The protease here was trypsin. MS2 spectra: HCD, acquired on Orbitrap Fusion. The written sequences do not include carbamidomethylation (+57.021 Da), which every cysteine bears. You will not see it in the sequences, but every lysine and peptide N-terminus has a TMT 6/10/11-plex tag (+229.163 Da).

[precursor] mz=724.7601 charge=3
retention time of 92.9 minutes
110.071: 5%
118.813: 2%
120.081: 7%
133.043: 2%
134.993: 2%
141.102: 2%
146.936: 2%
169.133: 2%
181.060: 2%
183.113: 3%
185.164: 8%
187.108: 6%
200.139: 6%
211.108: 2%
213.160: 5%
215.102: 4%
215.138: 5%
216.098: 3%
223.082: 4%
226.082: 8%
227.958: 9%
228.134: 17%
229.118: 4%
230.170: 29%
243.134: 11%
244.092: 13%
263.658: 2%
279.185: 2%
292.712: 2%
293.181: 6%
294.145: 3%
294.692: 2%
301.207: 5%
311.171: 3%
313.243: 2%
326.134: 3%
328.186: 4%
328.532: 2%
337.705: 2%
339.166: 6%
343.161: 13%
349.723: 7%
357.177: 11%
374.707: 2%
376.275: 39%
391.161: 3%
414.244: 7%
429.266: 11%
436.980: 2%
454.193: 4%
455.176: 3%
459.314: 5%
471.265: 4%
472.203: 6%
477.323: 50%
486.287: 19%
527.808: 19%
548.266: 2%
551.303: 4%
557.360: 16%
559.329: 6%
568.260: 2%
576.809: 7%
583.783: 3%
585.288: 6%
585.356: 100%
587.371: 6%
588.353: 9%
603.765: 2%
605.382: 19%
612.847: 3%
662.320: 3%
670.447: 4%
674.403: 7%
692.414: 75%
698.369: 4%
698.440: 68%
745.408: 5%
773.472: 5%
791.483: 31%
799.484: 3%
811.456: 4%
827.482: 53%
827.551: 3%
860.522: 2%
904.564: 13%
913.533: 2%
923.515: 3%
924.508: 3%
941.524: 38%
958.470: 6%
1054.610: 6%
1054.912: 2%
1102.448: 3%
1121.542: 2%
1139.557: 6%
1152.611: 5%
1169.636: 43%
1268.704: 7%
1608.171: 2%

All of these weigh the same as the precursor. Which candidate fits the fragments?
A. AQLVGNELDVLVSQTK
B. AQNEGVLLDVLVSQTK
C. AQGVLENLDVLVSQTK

C, peptide AQGVLENLDVLVSQTK. Matching b and y ions: 13 for A, 12 for B and 16 for C.

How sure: 99%
Marked peaks:
ion	m/z
y1	376.275
y2	477.323
y3	605.382
y4	692.414
y5	791.483
y6	904.564
b1	301.207
b2	429.266
b3	486.287
b4	585.356
b5	698.440
b6	827.482
b7	941.524
b8	1054.610
b9	1169.636
b10	1268.704
y2-18	459.314
y3-18	587.371
y3-17	588.353
y4-18	674.403
y4-18(2+)	337.705
y5-18	773.472
b7-18	923.515
b9-17	1152.611
a4	557.360
a5	670.447
a6	799.484
a7	913.533
int(VL-28)	185.164
int(VS)	187.108
int(NL-28)	200.139
int(VL)	213.160
int(DV)	215.102
int(LE-28)	215.138
int(SQ)	216.098
int(EN-18)	226.082
int(NL)	228.134
int(LD)	229.118
int(LE)	243.134
int(EN)	244.092
int(LDV)	328.186
int(LEN-18)	339.166
int(NLD)	343.161
int(LEN)	357.177
int(ENLD)	472.203
tag ion	230.170